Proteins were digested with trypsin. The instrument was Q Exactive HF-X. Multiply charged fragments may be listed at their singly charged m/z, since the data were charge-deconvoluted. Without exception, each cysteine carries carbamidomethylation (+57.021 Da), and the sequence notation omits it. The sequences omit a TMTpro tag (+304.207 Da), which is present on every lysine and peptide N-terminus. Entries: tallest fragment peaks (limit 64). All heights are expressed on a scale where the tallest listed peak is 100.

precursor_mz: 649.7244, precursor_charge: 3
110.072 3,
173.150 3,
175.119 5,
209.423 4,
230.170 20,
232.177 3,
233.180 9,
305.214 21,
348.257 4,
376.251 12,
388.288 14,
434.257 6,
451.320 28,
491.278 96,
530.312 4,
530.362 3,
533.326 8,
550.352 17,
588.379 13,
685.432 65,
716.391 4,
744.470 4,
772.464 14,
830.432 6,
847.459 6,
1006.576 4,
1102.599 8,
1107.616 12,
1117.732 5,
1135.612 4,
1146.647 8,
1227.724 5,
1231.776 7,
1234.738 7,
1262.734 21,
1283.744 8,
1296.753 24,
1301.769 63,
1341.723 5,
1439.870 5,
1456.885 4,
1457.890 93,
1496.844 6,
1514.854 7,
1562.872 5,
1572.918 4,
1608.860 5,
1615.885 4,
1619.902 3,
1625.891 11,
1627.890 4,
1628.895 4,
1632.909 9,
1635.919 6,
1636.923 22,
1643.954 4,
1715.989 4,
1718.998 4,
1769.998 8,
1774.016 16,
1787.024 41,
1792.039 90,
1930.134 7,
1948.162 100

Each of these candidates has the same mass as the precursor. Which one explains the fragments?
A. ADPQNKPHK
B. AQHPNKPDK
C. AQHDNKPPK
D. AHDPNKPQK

Chosen: A (ADPQNKPHK). Matched b and y ions stand at 12 for A, 3 for B, 3 for C and 3 for D.

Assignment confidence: very strong
Labelled peaks: {"110.072": "H immonium", "305.214": "intact tag", "348.257": "a1", "376.251": "b1", "451.320": "y1", "491.278": "b2", "588.379": "y2", "685.432": "y3", "716.391": "b4", "772.464": "PQNK internal", "830.432": "b5", "1006.576": "PQNKPH internal", "1117.732": "y4", "1231.776": "y5", "1234.738": "a6", "1262.734": "b6", "1439.870": "y7-NH3", "1456.885": "y7", "1496.844": "b8"}